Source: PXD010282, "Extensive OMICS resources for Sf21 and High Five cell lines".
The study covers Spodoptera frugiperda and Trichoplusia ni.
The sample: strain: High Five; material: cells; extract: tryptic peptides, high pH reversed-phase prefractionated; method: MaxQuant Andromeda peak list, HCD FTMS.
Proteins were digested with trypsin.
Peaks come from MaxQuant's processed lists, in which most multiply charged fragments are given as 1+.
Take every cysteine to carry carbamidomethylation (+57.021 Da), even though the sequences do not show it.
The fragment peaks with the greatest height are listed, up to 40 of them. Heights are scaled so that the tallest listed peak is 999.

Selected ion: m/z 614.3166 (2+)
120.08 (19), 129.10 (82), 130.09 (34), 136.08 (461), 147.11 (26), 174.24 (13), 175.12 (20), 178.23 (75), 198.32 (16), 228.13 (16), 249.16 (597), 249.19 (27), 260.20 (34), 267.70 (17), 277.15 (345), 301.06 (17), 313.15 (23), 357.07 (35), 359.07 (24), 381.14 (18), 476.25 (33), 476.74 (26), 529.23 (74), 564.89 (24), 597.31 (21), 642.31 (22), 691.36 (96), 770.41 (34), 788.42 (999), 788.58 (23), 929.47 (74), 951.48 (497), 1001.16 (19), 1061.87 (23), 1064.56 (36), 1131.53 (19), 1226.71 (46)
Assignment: YLYPTNSELK
Posterior probability: 99%
Modifications: none
Formula: C57H86N12O18
Theoretical neutral mass: 1226.6183 Da
Mass error: +0.3 ppm
Bond coverage: 6 of 9
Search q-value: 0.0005
Peak identities: 147.11 y1 +K | 260.20 y2 +L | 691.36 y6 | 788.42 y7 +P | 951.48 y8 +Y | 1064.56 y9 +L | 277.15 b2 +YL | 129.10 y1-H2O | 130.09 y1-NH3 | 770.41 y7-H2O | 249.16 a2 | 313.15 PTN internal | 529.23 PTNSE internal | 642.31 PTNSEL internal | 136.08 Y immonium